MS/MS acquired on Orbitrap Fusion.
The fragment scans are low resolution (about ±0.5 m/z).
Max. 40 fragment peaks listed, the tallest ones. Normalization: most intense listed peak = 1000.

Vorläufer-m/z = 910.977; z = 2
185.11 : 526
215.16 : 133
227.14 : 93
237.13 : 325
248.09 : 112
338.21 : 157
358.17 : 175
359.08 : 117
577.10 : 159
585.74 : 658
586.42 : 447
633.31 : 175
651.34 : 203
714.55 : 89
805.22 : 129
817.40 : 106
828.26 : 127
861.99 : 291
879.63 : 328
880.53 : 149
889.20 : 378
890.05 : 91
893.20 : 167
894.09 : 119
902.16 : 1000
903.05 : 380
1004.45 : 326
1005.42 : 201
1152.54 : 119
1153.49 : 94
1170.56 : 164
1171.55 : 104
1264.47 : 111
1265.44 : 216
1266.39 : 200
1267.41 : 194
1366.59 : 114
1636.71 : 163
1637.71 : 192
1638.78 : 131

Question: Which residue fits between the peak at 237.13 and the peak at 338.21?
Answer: The separation is 101.08, consistent with threonine (T) at residue mass 101.05.

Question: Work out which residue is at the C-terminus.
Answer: R = arginine.

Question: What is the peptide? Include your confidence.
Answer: VHTVVDR(+10)PQQPMTHR(+10) (confidence 0.99)

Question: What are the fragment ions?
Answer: 902.16 [parent-H2O++], 585.74 [y9++ or b10++], 185.11 [y1], 1004.45 [y8], 237.13 [b2], 651.34 [y5 or b6], 1005.42 [y8 M+1], 1637.71 [b14 M+1], 633.31 [b6-H2O or y5-H2O], 1170.56 [y9 or b10], 1636.71 [b14], 338.21 [b3], 1152.54 [b10-H2O or y9-H2O], 1366.59 [y11-H2O], 817.40 [b7]

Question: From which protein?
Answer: BAG family molecular chaperone regulator 3 (BAG3, O95817), residues 295 to 309.

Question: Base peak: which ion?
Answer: At m/z 902.16: parent-H2O++, corresponding to the whole peptide after loss of water.

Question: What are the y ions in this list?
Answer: y1 and y8.

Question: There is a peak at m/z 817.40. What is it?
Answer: m/z 817.40 is assigned as b7, that is, the first 7 residues (VHTVVDR), charge 1+.